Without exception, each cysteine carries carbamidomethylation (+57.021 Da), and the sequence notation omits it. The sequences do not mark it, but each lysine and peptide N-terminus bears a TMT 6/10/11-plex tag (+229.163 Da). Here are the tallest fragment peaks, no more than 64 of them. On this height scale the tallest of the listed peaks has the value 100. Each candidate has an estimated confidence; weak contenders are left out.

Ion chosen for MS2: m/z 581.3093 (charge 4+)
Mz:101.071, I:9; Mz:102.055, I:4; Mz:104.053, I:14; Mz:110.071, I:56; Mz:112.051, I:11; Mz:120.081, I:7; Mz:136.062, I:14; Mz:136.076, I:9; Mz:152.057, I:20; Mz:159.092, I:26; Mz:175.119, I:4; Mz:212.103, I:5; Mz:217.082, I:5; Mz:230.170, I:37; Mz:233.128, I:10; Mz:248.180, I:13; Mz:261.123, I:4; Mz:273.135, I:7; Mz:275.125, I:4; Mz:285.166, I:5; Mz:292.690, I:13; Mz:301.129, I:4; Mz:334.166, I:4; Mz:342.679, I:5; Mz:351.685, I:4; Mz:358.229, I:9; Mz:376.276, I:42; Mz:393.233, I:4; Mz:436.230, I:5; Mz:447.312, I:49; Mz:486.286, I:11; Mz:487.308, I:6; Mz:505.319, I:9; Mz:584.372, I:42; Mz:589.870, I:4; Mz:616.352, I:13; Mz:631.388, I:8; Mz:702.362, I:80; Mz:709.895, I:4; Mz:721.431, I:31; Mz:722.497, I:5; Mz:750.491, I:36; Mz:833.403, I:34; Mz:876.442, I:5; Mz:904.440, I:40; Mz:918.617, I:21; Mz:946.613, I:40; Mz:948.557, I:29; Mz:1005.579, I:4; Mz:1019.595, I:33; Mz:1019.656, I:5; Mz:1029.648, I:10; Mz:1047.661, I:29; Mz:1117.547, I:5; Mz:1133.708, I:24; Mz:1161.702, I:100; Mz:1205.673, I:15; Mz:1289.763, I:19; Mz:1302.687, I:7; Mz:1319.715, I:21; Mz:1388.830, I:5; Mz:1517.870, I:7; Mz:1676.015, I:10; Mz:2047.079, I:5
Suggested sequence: QQTDMAVNWAGGLHHAK
Confidence in the match: high, 99%
Modifications: only the fixed ones; Elemental formula: C96[13C]8H162N28[15N]2O28S; Share of listed intensity explained: 56%; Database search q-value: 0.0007; Protein: Histone deacetylase 2 (HDAC2, Q92769); Position in protein: 128-144; Neutral mass: 2321.208 Da; Residues whose order the peaks leave open: T3-D4, G11-L13
Peak labels: 101.071 = imm. Q; 104.053 = imm. M; 110.071 = imm. H; 159.092 = imm. W; 217.082 = TD internal; 230.170 = intact tag; 273.135 = NW-CO internal; 275.125 = HH internal; 292.690 = y3++; 301.129 = NW internal; 358.229 = b1; 376.276 = y1; 447.312 = y2; 486.286 = b2; 584.372 = y3; 702.362 = b4; 709.895 = y11++; 721.431 = y4; 833.403 = b5; 876.442 = a6; 904.440 = b6; 948.557 = y7; 1019.595 = y8; 1117.547 = b8; 1205.673 = y9; 1302.687 = y10-NH3; 1319.715 = y10

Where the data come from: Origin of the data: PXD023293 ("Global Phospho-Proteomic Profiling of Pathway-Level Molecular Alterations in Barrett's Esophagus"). Sample species: Homo sapiens. Sample conditions: material: esophageal biopsy; multiplexed: Barrett's esophagus, paired adjacent normal and non-Barrett's control biopsies. Digestion: trypsin. Spectrometer: Q Exactive HF-X. The software merged each recognised isotope cluster into one peak at charge 1.